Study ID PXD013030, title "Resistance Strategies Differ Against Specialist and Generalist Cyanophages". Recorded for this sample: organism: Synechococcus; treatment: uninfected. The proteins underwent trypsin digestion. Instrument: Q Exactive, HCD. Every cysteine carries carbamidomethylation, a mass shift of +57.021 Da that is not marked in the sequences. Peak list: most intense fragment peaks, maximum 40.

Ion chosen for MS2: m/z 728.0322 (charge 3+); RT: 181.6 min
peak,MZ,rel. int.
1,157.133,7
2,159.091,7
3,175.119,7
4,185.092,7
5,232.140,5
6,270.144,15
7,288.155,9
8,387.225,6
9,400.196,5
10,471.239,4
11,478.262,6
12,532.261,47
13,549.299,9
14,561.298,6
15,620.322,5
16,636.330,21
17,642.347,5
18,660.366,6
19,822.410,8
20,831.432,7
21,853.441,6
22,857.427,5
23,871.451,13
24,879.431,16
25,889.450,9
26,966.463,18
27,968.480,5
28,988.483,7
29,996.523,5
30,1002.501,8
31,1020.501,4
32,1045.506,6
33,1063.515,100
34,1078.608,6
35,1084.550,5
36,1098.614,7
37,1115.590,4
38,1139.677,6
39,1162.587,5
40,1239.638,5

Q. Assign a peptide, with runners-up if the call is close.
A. SSLVSSVATGMVPSGWSATTTR
ID confidence: 99%

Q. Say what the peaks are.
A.
159.091,immonium W
175.119,y1
185.092,PS internal
270.144,b3-H2O
288.155,b3
387.225,b4
478.262,y4
532.261,y10^2+
549.299,y5
636.330,y6
642.347,b7-H2O
822.410,y7
871.451,b10-H2O
879.431,y8
966.463,y9
1020.501,b11
1045.506,y10-H2O
1063.515,y10
1162.587,y11

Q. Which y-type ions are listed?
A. y1, y4, y5, y6, y7, y8, y9, y10 and y11.

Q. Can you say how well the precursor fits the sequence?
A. The deviation from the calculated m/z of 728.0318 is +0.5 ppm.

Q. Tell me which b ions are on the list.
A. b3, b4 and b11.

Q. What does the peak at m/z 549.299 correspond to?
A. Identity of m/z 549.299: y5 - the last 5 residues (ATTTR), charge 1+.